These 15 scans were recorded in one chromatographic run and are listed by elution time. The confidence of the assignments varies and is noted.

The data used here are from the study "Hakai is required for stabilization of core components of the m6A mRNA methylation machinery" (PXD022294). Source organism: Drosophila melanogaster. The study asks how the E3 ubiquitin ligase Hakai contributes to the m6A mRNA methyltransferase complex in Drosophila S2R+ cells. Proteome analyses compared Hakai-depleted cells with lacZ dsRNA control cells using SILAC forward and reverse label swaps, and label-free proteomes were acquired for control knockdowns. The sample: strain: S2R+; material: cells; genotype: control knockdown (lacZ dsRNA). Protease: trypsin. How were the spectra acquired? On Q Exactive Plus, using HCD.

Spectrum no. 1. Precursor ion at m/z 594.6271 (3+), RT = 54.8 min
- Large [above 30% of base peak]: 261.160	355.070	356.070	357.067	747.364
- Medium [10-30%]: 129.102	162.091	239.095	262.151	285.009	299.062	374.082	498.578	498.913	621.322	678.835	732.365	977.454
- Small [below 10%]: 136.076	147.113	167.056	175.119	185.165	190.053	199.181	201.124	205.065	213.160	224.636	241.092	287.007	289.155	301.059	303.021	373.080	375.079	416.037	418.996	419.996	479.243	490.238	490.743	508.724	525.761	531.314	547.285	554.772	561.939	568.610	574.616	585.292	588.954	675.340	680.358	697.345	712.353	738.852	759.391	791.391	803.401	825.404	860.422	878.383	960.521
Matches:
#1 [+26.0157]-VYHDRQPGAGGAGVESR (prob. 75%)
What each peak is:
| m/z | ion |
|---|---|
| 136.076 | imm. Y |
| 175.119 | y1 |
| 261.160 | a2 |
| 262.151 | y2 |
| 289.155 | b2 |
| 479.243 | y11(2+) |
| 490.238 | b8(2+) |
| 498.578 | y15(3+) |
| 498.913 | y15(3+) iso1 |
| 525.761 | b9(2+) |
| 547.285 | y5 |
| 588.954 | precursor-NH3(3+) |
| 621.322 | y13(2+) |
| 675.340 | y7 |
| 678.835 | y14(2+) |
| 697.345 | b5 |
| 732.365 | y8 |
| 738.852 | y15-NH3(2+) |
| 747.364 | y15(2+) |
| 803.401 | y9 |
| 825.404 | b6 |
| 860.422 | y10 |

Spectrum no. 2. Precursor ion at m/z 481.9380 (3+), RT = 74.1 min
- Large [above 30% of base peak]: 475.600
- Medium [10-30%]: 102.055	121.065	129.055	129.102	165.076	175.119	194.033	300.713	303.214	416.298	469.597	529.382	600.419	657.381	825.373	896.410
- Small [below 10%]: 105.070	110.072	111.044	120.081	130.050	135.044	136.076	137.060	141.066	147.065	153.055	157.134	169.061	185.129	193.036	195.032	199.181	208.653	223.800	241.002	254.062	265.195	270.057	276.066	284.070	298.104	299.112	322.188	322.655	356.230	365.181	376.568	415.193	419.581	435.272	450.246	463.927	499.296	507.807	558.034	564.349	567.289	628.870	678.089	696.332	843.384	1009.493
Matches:
#1 EGELREEALIKR at M+1 (prob. 99%)
What each peak is:
| m/z | ion |
|---|---|
| 102.055 | a1 |
| 157.134 | int(AL-CO) |
| 169.061 | b2-H2O |
| 175.119 | y1 |
| 185.129 | int(AL) |
| 208.653 | y3(2+) |
| 265.195 | y4(2+) |
| 298.104 | b3-H2O |
| 300.713 | y5(2+) |
| 303.214 | y2 |
| 356.230 | y6-H2O(2+) |
| 376.568 | y9(3+) |
| 415.193 | int(REE) |
| 416.298 | y3 |
| 419.581 | y10(3+) |
| 475.600 | precursor-H2O(3+) |
| 499.296 | y8-NH3(2+) |
| 507.807 | y8(2+) |
| 529.382 | y4 |
| 564.349 | y9(2+) |
| 567.289 | b5-H2O |
| 600.419 | y5 |
| 628.870 | y10(2+) |
| 657.381 | y11(2+) |
| 696.332 | b6-H2O |
| 825.373 | b7-H2O |
| 843.384 | b7 |
| 896.410 | b8-H2O |
| 1009.493 | b9-H2O |

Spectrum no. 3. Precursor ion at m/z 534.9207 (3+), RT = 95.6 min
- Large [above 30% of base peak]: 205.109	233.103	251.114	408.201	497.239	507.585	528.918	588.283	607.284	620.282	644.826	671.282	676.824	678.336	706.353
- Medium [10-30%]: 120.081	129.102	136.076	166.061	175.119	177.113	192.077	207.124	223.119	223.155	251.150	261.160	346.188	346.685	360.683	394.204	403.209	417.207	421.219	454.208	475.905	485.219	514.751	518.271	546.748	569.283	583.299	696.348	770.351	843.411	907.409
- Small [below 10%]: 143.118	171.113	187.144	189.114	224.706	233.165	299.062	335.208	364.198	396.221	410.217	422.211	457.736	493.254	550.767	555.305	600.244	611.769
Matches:
#1 [+42.0106]-AHIFGQHVADYM[+15.9949]R (prob. 75%)
What each peak is:
| m/z | ion |
|---|---|
| 120.081 | imm. F |
| 136.076 | imm. Y |
| 143.118 | int(VA-CO) |
| 171.113 | int(VA) |
| 175.119 | y1 |
| 223.119 | a2 |
| 223.155 | int(HI-CO) |
| 233.103 | b2-H2O |
| 233.165 | int(IF-CO) |
| 251.114 | b2 |
| 251.150 | int(HI) |
| 261.160 | int(IF) |
| 346.188 | b3-H2O |
| 364.198 | b3 |
| 408.201 | b7-H2O(2+) |
| 417.207 | b7(2+) |
| 421.219 | y3-CH4SO |
| 422.211 | y7-CH4SO(2+) |
| 454.208 | y7(2+) |
| 457.736 | b8-H2O(2+) |
| 485.219 | y3 |
| 493.254 | b4-H2O |
| 497.239 | y12(3+) |
| 514.751 | y9-CH4SO(2+) |
| 528.918 | precursor-H2O(3+) |
| 546.748 | y9(2+) |
| 550.767 | b10-H2O(2+) |
| 588.283 | y10-CH4SO(2+) |
| 600.244 | y4 |
| 607.284 | y5-CH4SO |
| 611.769 | y10-NH3(2+) |
| 620.282 | y10(2+) |
| 644.826 | y11-CH4SO(2+) |
| 671.282 | y5 |
| 676.824 | y11(2+) |
| 678.336 | b6-H2O |
| 696.348 | b6 |
| 706.353 | y6-CH4SO |
| 770.351 | y6 |
| 843.411 | y7-CH4SO |
| 907.409 | y7 |

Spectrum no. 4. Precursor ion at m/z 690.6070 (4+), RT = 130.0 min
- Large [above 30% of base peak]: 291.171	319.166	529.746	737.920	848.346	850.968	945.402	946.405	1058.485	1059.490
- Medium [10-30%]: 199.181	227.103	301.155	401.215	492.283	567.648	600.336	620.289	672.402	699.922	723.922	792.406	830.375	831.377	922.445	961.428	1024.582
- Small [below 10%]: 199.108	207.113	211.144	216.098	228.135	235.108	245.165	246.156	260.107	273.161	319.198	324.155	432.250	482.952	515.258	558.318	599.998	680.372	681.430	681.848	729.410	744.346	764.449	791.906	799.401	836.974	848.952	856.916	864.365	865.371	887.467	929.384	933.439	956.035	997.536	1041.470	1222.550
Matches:
#1 KLSVQVIGHRPAGMPEPLC[+125.0477]GEDTAK at M+1 (prob. 90%)
What each peak is:
| m/z | ion |
|---|---|
| 199.108 | int(PE-CO) |
| 211.144 | int(PL) |
| 227.103 | int(PE) |
| 228.135 | int(VQ) |
| 260.107 | int(AGM) |
| 319.198 | y3 |
| 324.155 | int(PEP) |
| 492.283 | b14(3+) |
| 529.746 | y9(2+) |
| 567.648 | b16(3+) |
| 599.998 | b17(3+) |
| 600.336 | b17(3+) iso1 |
| 620.289 | y6 |
| 672.402 | b13(2+) |
| 729.410 | b14-NH3(2+) |
| 737.920 | b14(2+) |
| 848.346 | y7 |
| 850.968 | b16(2+) |
| 956.035 | b18(2+) |
| 961.428 | y8 |
| 1058.485 | y9 |
| 1059.490 | y9 iso1 |

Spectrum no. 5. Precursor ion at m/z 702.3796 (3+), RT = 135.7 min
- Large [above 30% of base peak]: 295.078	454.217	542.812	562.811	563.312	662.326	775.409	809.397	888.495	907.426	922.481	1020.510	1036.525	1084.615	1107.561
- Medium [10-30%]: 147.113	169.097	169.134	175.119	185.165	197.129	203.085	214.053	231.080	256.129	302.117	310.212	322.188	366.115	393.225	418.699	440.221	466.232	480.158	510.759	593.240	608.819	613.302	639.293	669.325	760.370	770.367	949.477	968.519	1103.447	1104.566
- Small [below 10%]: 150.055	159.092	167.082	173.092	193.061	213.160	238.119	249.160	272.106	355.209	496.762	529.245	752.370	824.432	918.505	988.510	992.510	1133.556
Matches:
#1 APSALQSDHIPVILGSYHAK at M+1 (prob. 98%)
What each peak is:
| m/z | ion |
|---|---|
| 147.113 | y1 |
| 169.097 | b2 |
| 238.119 | b3-H2O |
| 256.129 | b3 |
| 310.212 | int(IPV) |
| 355.209 | y3 |
| 454.217 | b9(2+) |
| 510.759 | b10(2+) |
| 542.812 | y10(2+) |
| 608.819 | b12(2+) |
| 662.326 | y6 |
| 770.367 | b8 |
| 775.409 | y7 |
| 824.432 | y15-NH3(2+) |
| 888.495 | y8 |
| 907.426 | b9 |
| 968.519 | y18(2+) |
| 992.510 | a10 |
| 1020.510 | b10 |
| 1084.615 | y10 |

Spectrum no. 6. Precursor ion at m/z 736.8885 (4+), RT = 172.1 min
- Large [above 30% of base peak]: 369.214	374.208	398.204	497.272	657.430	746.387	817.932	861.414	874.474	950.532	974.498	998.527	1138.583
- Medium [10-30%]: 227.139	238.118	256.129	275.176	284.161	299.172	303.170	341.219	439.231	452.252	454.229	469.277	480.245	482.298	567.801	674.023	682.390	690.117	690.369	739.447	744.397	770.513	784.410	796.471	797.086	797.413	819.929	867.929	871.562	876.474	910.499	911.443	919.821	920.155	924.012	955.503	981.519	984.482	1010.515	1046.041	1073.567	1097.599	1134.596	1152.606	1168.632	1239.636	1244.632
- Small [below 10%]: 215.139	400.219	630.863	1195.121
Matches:
#1 SVPSALIGQEDVIFGNIKEIHHFHQK at M+1 (prob. 65%)
What each peak is:
| m/z | ion |
|---|---|
| 284.161 | b3 |
| 690.117 | y24(4+) |
| 690.369 | y24(4+) iso1 |
| 744.397 | y12(2+) |
| 797.086 | y20(3+) |
| 797.413 | y20(3+) iso1 |
| 817.932 | y13(2+) |
| 874.474 | y14(2+) |
| 919.821 | y24(3+) |
| 920.155 | y24(3+) iso1 |
| 924.012 | y15(2+) |
| 981.519 | y16(2+) |
| 1046.041 | y17(2+) |
| 1138.583 | y19(2+) |
| 1195.121 | y20(2+) |

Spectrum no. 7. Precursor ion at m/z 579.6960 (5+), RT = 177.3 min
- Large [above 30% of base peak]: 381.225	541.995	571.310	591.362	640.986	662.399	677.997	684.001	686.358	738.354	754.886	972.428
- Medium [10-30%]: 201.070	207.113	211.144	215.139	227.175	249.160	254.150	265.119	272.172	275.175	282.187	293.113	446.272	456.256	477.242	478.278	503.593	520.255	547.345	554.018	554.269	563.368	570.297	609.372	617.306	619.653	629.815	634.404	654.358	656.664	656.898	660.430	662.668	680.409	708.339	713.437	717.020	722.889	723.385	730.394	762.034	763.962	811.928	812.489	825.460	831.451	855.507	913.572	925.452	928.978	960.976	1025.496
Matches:
#1 ELRPLAYEAC[+125.0477]LHLLRPQEDM[+15.9949]PTR at M+2 (prob. 90%)
What each peak is:
| m/z | ion |
|---|---|
| 211.144 | int(PL) |
| 215.139 | a2 |
| 227.175 | int(LL) |
| 265.119 | int(YE-CO) |
| 293.113 | int(YE) |
| 381.225 | b3-H2O |
| 456.256 | y4-CH4SO |
| 478.278 | b4-H2O |
| 503.593 | y12(3+) |
| 520.255 | y4 |
| 591.362 | b5-H2O |
| 609.372 | b5 |
| 617.306 | y14(3+) |
| 629.815 | y10(2+) |
| 640.986 | y15(3+) |
| 654.358 | y11-CH4SO(2+) |
| 662.399 | b6-H2O |
| 680.409 | b6 |
| 684.001 | y16(3+) |
| 686.358 | y11(2+) |
| 722.889 | y12-CH4SO(2+) |
| 723.385 | y12-CH4SO(2+) iso1 |
| 738.354 | y17(3+) |
| 754.886 | y12(2+) |
| 762.034 | y18(3+) |
| 825.460 | b7-H2O |
| 925.452 | y14(2+) |
| 928.978 | y15-CH4SO(2+) |
| 960.976 | y15(2+) |
| 1025.496 | y16(2+) |

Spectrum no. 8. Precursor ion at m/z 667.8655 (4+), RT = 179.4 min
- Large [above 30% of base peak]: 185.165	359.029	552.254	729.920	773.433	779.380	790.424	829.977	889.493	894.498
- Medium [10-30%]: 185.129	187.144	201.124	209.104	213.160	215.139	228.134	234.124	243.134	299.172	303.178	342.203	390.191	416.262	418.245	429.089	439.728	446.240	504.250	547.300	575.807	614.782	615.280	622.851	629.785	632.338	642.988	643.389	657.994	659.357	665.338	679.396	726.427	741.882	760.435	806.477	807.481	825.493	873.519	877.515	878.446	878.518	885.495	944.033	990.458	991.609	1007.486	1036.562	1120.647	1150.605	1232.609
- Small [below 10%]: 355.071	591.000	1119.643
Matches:
#1 AHNTQLNVELSTLNEKIKELSQR at M+3 (prob. 98%)
What each peak is:
| m/z | ion |
|---|---|
| 187.144 | int(TL-CO) |
| 201.124 | int(LS) |
| 209.104 | b2 |
| 215.139 | int(TL) |
| 228.134 | int(LN) |
| 243.134 | int(EL) |
| 303.178 | y2 |
| 342.203 | int(VEL) |
| 390.191 | b7(2+) |
| 439.728 | b8(2+) |
| 504.250 | b9(2+) |
| 552.254 | b5 |
| 622.851 | y10(2+) |
| 632.338 | y5 |
| 665.338 | b6 |
| 679.396 | y11(2+) |
| 729.920 | y12(2+) |
| 760.435 | y6 |
| 773.433 | y13(2+) |
| 779.380 | b7 |
| 829.977 | y14(2+) |
| 873.519 | y7 |
| 878.446 | b8 |
| 885.495 | y15-H2O(2+) |
| 894.498 | y15(2+) |
| 944.033 | y16(2+) |
| 990.458 | b9-NH3 |
| 1007.486 | b9 |

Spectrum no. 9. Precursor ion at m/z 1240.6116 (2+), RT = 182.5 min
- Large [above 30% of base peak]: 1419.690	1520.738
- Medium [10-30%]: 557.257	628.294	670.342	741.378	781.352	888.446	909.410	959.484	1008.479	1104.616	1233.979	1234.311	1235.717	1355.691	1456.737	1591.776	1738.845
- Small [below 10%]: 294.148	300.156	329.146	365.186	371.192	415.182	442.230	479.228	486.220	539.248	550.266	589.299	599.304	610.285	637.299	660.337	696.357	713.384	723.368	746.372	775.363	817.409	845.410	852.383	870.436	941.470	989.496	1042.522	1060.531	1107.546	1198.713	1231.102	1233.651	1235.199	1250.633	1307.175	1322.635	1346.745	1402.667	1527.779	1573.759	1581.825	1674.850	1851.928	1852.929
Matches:
#1 AAADLDALFATPSGAVVGAGSSANAM[+15.9949]K at M+1 (prob. 99%)
What each peak is:
| m/z | ion |
|---|---|
| 294.148 | y2 |
| 300.156 | int(ADL) |
| 329.146 | b4 |
| 365.186 | y3 |
| 371.192 | int(AADL) |
| 415.182 | int(ADLD) |
| 442.230 | b5 |
| 479.228 | y4 |
| 539.248 | b6-H2O |
| 550.266 | y5 |
| 557.257 | b6 |
| 610.285 | b7-H2O |
| 628.294 | b7 |
| 637.299 | y6 |
| 713.384 | a8 |
| 723.368 | b8-H2O |
| 741.378 | b8 |
| 781.352 | y8 |
| 845.410 | y10-CH4SO |
| 852.383 | y9 |
| 870.436 | b9-H2O |
| 888.446 | b9 |
| 909.410 | y10 |
| 941.470 | b10-H2O |
| 959.484 | b10 |
| 1008.479 | y11 |
| 1042.522 | b11-H2O |
| 1060.531 | b11 |
| 1107.546 | y12 |
| 1231.102 | precursor-H2O(2+) |
| 1322.635 | y15 |
| 1355.691 | y16-CH4SO |
| 1402.667 | y16-NH3 |
| 1419.690 | y16 |
| 1456.737 | y17-CH4SO |
| 1520.738 | y17 |
| 1527.779 | y18-CH4SO |
| 1573.759 | y18-H2O |
| 1591.776 | y18 |
| 1674.850 | y19-CH4SO |
| 1738.845 | y19 |
| 1851.928 | y20 |
| 1852.929 | y20 iso1 |

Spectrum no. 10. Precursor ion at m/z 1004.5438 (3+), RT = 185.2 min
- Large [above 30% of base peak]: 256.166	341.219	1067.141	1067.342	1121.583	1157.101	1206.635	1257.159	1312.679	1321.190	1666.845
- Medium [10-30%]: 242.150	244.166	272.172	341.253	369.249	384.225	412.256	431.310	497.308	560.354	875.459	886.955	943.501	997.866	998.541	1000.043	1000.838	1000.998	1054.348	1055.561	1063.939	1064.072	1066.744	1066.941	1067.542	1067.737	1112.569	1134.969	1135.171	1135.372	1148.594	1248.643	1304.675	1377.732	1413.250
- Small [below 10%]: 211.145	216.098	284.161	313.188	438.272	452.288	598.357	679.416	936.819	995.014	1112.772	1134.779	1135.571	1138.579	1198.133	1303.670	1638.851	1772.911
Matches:
#1 IAALQTVADQLIAQNHYASNLVDEKRK at M+2 (prob. 99%)
What each peak is:
| m/z | ion |
|---|---|
| 242.150 | int(LQ) |
| 256.166 | b3 |
| 313.188 | int(ALQ) |
| 341.253 | a4 |
| 369.249 | b4 |
| 384.225 | int(AALQ) |
| 431.310 | y3 |
| 497.308 | b5 |
| 560.354 | y4 |
| 598.357 | b6 |
| 679.416 | b7-H2O |
| 886.955 | y15(2+) |
| 943.501 | y16(2+) |
| 997.866 | precursor-H2O(3+) |
| 1000.043 | y17(2+) |
| 1055.561 | y18-NH3(2+) |
| 1064.072 | y18(2+) |
| 1112.569 | y19-H2O(2+) |
| 1121.583 | y19(2+) |
| 1148.594 | y20-NH3(2+) |
| 1157.101 | y20(2+) |
| 1198.133 | y21-NH3(2+) |
| 1206.635 | y21(2+) |
| 1248.643 | y22-NH3(2+) |
| 1257.159 | y22(2+) |
| 1312.679 | y23-NH3(2+) |
| 1321.190 | y23(2+) |
| 1377.732 | y24(2+) |
| 1413.250 | y25(2+) |
| 1772.911 | y15 |

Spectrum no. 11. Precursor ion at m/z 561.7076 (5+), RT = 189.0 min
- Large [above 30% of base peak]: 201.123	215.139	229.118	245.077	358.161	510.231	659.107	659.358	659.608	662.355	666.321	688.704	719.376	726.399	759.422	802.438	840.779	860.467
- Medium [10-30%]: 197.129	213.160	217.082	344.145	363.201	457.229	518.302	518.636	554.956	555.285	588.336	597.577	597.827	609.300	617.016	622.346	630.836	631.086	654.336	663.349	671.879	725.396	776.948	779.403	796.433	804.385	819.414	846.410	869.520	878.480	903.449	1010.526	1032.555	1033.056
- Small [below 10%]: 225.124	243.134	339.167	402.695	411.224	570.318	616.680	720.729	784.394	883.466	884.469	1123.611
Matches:
#1 AVLDEVLSEKPLEEKLDAVHAQLEK at M+1 (prob. 98%)
What each peak is:
| m/z | ion |
|---|---|
| 344.145 | int(DEV) |
| 358.161 | int(LDE) |
| 363.201 | y6(2+) |
| 457.229 | int(VLDE) |
| 588.336 | y5 |
| 616.680 | y16(3+) |
| 617.016 | y16(3+) iso1 |
| 688.704 | y18(3+) |
| 725.396 | y6 |
| 726.399 | y19(3+) |
| 759.422 | y20(3+) |
| 802.438 | y21(3+) |
| 840.779 | y22(3+) |
| 860.467 | y15(2+) |
| 878.480 | y23(3+) |
| 1010.526 | y9 |
| 1032.555 | y18(2+) |
| 1033.056 | y18(2+) iso1 |
| 1123.611 | y10 |

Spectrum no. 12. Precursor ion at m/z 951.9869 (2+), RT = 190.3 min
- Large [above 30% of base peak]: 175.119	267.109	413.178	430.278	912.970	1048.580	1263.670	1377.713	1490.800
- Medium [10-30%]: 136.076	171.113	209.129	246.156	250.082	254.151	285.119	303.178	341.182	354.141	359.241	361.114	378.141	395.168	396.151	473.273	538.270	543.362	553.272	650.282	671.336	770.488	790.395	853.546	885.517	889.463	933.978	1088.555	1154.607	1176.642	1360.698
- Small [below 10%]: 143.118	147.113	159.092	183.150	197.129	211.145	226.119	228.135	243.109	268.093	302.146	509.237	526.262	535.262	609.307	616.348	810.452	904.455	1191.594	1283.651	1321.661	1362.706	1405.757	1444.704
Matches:
#1 [+42.0106]-QNQINSQYDNLLALAR (prob. 70%)
What each peak is:
| m/z | ion |
|---|---|
| 136.076 | imm. Y |
| 175.119 | y1 |
| 228.135 | int(IN) |
| 243.109 | int(NQ) |
| 246.156 | y2 |
| 267.109 | b2-H2O |
| 268.093 | b2-NH3 |
| 285.119 | b2 |
| 359.241 | y3 |
| 395.168 | b3-H2O |
| 396.151 | b3-NH3 |
| 413.178 | b3 |
| 430.278 | y4 |
| 509.237 | b4-NH3 |
| 526.262 | b4 |
| 543.362 | y5 |
| 770.488 | y7 |
| 885.517 | y8 |
| 1048.580 | y9 |
| 1176.642 | y10 |
| 1263.670 | y11 |
| 1360.698 | y12-NH3 |
| 1377.713 | y12 |
| 1490.800 | y13 |

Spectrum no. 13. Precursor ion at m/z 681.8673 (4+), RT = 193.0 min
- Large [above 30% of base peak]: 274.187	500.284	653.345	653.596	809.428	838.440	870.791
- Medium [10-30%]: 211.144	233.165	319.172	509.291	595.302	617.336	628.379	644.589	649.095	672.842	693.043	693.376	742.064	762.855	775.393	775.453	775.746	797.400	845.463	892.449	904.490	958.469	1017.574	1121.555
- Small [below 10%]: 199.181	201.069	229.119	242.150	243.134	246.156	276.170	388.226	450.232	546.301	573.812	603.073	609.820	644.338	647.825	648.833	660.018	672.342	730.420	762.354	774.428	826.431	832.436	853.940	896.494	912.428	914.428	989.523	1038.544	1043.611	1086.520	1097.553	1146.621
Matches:
#1 LPSTTFVADRGSVFVELEFKPEVR at M+1 (prob. 99%)
What each peak is:
| m/z | ion |
|---|---|
| 211.144 | b2 |
| 229.119 | int(VE) |
| 243.134 | int(EL) |
| 274.187 | y2 |
| 276.170 | int(FK) |
| 388.226 | y6(2+) |
| 500.284 | y4 |
| 509.291 | y8(2+) |
| 573.812 | y9(2+) |
| 628.379 | y5 |
| 653.345 | y23(4+) |
| 653.596 | y23(4+) iso1 |
| 660.018 | y17(3+) |
| 693.043 | y18(3+) |
| 693.376 | y18(3+) iso1 |
| 742.064 | b20(3+) |
| 775.453 | y6 |
| 775.746 | y20(3+) |
| 809.428 | y21(3+) |
| 838.440 | y22(3+) |
| 853.940 | b16(2+) |
| 870.791 | y23(3+) |
| 896.494 | y15(2+) |
| 904.490 | y7 |
| 989.523 | y17(2+) |
| 1017.574 | y8 |
| 1146.621 | y9 |

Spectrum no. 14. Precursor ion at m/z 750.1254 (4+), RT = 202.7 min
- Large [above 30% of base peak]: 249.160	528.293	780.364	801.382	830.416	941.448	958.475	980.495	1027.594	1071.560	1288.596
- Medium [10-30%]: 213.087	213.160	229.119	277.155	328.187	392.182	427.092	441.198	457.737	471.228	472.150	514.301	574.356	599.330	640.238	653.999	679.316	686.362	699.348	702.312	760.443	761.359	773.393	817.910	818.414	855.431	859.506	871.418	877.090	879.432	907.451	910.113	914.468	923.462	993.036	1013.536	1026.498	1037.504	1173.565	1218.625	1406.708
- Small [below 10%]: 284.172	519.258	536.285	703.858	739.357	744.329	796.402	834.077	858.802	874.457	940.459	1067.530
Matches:
#1 LYDFKQQNPDIDLSTFLQGSSAPFHK at M+1 (prob. 99%)
What each peak is:
| m/z | ion |
|---|---|
| 213.087 | int(PD) |
| 229.119 | int(DI) |
| 249.160 | a2 |
| 277.155 | b2 |
| 284.172 | y2 |
| 392.182 | b3 |
| 441.198 | int(PDID) |
| 471.228 | y9-NH3(2+) |
| 519.258 | b8(2+) |
| 528.293 | y4 |
| 536.285 | y10(2+) |
| 599.330 | y5 |
| 653.999 | y18(3+) |
| 686.362 | y6 |
| 703.858 | y13(2+) |
| 739.357 | b12(2+) |
| 773.393 | y7 |
| 817.910 | y15(2+) |
| 818.414 | y15(2+) iso1 |
| 830.416 | y8 |
| 874.457 | y16(2+) |
| 907.451 | y24(3+) |
| 923.462 | b7 |
| 940.459 | y9-H2O |
| 941.448 | y9-NH3 |
| 958.475 | y9 |
| 980.495 | y18(2+) |
| 1037.504 | b8 |
| 1071.560 | y10 |
| 1218.625 | y11 |
| 1406.708 | y13 |

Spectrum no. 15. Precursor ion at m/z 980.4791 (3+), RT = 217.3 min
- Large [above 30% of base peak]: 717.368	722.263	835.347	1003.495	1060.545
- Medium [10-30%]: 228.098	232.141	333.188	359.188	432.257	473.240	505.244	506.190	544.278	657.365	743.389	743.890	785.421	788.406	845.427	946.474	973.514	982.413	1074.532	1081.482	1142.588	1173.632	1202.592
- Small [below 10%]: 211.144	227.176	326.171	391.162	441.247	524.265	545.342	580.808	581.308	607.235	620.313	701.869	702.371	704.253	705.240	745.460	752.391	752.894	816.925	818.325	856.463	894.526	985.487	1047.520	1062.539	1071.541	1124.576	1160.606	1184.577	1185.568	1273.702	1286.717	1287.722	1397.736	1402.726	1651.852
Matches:
#1 [+26.0157]-SNYDTDLFVPLFDAIQAGTGAPPYQGR (prob. 90%)
What each peak is:
| m/z | ion |
|---|---|
| 211.144 | int(PL) |
| 228.098 | b2 |
| 232.141 | y2 |
| 359.188 | y6(2+) |
| 391.162 | b3 |
| 473.240 | int(PLFD) |
| 506.190 | b4 |
| 544.278 | int(PLFDA) |
| 607.235 | b5 |
| 620.313 | y5 |
| 657.365 | int(PLFDAI) |
| 704.253 | b6-H2O |
| 705.240 | b6-NH3 |
| 717.368 | y6 |
| 722.263 | b6 |
| 788.406 | y7 |
| 818.325 | b7-NH3 |
| 835.347 | b7 |
| 845.427 | y8 |
| 946.474 | y9 |
| 982.413 | b8 |
| 985.487 | y10-H2O |
| 1003.495 | y10 |
| 1074.532 | y11 |
| 1081.482 | b9 |
| 1184.577 | y12-H2O |
| 1185.568 | y12-NH3 |
| 1202.592 | y12 |